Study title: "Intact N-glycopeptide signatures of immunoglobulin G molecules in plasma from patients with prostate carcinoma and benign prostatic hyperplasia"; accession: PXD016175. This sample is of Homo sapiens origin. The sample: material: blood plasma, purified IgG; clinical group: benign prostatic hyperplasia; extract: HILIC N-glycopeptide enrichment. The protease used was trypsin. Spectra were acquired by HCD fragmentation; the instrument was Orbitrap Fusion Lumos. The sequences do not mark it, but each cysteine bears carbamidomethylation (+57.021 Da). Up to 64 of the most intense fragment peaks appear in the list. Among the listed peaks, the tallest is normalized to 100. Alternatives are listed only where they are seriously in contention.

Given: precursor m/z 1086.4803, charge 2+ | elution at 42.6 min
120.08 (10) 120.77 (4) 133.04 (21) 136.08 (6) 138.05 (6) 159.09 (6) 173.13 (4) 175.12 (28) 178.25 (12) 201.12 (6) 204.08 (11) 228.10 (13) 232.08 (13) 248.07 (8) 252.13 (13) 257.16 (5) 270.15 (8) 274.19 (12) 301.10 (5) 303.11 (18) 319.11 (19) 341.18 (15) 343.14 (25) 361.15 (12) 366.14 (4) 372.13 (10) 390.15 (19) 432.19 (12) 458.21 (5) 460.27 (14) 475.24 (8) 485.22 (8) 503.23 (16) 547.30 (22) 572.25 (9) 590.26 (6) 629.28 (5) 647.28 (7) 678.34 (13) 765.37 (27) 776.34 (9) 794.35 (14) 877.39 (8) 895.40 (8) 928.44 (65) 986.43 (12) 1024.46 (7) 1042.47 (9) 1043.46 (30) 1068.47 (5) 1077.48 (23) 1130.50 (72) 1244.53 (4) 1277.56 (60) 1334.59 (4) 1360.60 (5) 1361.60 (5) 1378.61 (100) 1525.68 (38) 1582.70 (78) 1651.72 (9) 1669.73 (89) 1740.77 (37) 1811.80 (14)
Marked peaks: none made
Top candidate: no peptide assigned